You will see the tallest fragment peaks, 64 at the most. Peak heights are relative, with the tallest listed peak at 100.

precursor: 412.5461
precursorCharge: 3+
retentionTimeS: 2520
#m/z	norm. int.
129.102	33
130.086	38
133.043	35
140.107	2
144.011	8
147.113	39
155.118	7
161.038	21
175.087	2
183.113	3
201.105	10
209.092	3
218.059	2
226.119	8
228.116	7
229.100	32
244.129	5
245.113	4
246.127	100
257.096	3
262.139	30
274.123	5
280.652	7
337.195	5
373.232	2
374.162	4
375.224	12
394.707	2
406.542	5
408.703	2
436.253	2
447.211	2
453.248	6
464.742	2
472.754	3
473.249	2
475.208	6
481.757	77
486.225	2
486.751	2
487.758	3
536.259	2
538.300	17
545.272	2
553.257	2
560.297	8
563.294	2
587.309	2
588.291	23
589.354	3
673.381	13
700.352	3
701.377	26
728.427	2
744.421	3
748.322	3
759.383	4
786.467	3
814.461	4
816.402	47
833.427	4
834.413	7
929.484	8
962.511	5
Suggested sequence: C[Carbamidomethyl]IGC[Carbamidomethyl]RTILDK
How sure: 99%
Runners-up: none
PTMs: carbamidomethylation on C1 and carbamidomethylation on C4
Formula: C50H90N16O16S2
Calculated mass: 1234.6162 Da
Precursor error: +0.2 ppm
Matched intensity: 60%
Backbone bonds with an ion: 9 of 9
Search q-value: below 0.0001
Measured neutral mass: 1234.616 Da
Order taken from the database: none
Labelled peaks: [(129.102, "y(1)-H2O+"), (130.086, "y(1)-NH3+"), (133.043, "a(1)+"), (147.113, "y(1)+"), (218.059, "internal GC[Carbamidomethyl]"), (244.129, "y(2)-H2O+"), (245.113, "y(2)-NH3+"), (246.127, "a(2)+"), (262.139, "y(2)+"), (274.123, "b(2)+"), (373.232, "y(6)++"), (374.162, "internal GC[Carbamidomethyl]R"), (375.224, "y(3)+"), (406.542, "parent-H2O+++"), (453.248, "y(7)++"), (472.754, "y(8)-H2O++"), (473.249, "y(8)-NH3++"), (475.208, "internal GC[Carbamidomethyl]RT"), (481.757, "y(8)++"), (536.259, "b(9)-H2O++"), (538.300, "y(9)++"), (589.354, "y(5)+"), (728.427, "y(6)-NH3+"), (748.322, "b(6)+"), (962.511, "y(8)+")]

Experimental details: Enzyme: trypsin. The fragmentation method was HCD, and the measurements were made on Orbitrap Exploris 480.